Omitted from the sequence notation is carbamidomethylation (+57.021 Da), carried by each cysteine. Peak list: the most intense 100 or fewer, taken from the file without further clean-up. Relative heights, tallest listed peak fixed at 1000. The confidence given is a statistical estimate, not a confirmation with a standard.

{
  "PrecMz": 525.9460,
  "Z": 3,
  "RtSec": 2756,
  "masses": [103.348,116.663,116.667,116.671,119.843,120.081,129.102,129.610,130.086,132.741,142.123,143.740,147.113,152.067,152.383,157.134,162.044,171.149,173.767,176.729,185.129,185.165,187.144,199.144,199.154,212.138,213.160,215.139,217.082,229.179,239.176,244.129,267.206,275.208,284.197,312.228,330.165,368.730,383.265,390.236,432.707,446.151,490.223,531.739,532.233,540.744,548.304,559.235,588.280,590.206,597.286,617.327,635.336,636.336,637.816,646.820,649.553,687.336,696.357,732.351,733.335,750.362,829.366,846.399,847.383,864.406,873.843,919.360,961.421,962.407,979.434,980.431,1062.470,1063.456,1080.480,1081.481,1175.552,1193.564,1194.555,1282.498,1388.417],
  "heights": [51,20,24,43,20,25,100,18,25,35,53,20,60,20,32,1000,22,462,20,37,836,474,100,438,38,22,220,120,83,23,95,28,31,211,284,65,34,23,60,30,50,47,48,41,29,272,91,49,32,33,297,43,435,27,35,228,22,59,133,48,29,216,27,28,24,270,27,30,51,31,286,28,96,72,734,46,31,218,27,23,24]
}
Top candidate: ALVVITDNN[Deamidated]SGTDKK, probability 0.99
Mods: deamidation on N9 | Chemical formula: C66H114N18O26 | Calculated monoisotopic mass: 1574.8152 Da | Precursor error: +0.6 ppm | Intensity explained: 90% | Backbone bonds with an ion: 12 of 14 | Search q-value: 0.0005 | Protein: Hemicentin-like protein (g11674, M1HHN9) | Protein's organism: Stylophora pistillata | Order not shown by the fragments: A1-L2, G11-T12
What each peak is: 129.10 (y1-H2O); 130.09 (y1-NH3); 147.11 (y1); 157.13 (a2); 171.15 (internal VV-CO); 185.13 (b2); 185.17 (internal LV-CO); 187.14 (internal IT-CO); 199.14 (internal VV); 213.16 (internal LV); 215.14 (internal IT); 217.08 (internal TD); 244.13 (internal DK); 275.21 (y2); 284.20 (b3); 312.23 (internal LVV); 330.17 (internal ITD); 383.27 (b4); 390.24 (y3); 432.71 (y8++); 446.15 (internal TDNN[Deamidated]); 490.22 (y9++); 531.74 (y10-H2O++); 532.23 (y10-NH3++); 540.74 (y10++); 548.30 (y5); 588.28 (y11-H2O++); 597.29 (y11++); 617.33 (y6-H2O); 635.34 (y6); 636.34 (y6 13C); 637.82 (y12-H2O++); 646.82 (y12++); 696.36 (y13++); 732.35 (y7-H2O); 733.34 (y7-NH3); 750.36 (y7); 846.40 (y8-H2O); 847.38 (y8-NH3); 864.41 (y8); 961.42 (y9-H2O); 962.41 (y9-NH3); 979.43 (y9); 980.43 (y9 13C); 1062.47 (y10-H2O); 1063.46 (y10-NH3); 1080.48 (y10); 1081.48 (y10 13C); 1175.55 (y11-H2O); 1193.56 (y11)

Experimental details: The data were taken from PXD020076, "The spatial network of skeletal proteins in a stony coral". Species: Stylophora pistillata. Recorded for this sample: material: skeleton (cleaned skeletal powder); treatment: BS3 cross-linking; extract: EDTA-soluble skeletal organic matrix. The peptides come from proteins digested with trypsin. The peptides were measured on Q Exactive HF.